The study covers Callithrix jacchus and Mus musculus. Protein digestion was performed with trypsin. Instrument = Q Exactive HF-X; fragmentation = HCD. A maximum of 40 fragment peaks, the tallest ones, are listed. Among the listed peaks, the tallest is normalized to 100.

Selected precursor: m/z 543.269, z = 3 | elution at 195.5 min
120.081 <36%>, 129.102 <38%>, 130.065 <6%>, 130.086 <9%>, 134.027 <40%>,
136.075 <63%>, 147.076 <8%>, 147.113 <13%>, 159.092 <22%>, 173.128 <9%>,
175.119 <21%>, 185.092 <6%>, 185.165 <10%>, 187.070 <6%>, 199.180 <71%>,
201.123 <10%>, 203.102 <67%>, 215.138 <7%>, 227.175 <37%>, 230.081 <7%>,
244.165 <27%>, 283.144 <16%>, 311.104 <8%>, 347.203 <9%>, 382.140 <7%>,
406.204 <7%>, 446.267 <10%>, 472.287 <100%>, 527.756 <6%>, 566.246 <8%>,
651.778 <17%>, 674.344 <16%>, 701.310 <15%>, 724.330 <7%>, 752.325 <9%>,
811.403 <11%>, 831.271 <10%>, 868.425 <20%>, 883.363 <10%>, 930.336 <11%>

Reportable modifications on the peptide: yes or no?
Reportable modification: yes; carboxymethylation on C5.

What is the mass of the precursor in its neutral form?
Applying (m/z − 1.00728) × 3 yields 1626.785 Da.

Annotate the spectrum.
y1 175.119, y4 472.287, y6 674.344, y7 811.403, y7^2 406.204, y8 868.425, y9^2 527.756, y11^2 651.778, y12^2 701.310, b2 227.175, a2 199.180, internal SI-28 173.128, internal PS 185.092, internal SI 201.123, W immonium 159.092

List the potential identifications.
LLVSC[Carboxymethyl]WGHSDPSIR (99%)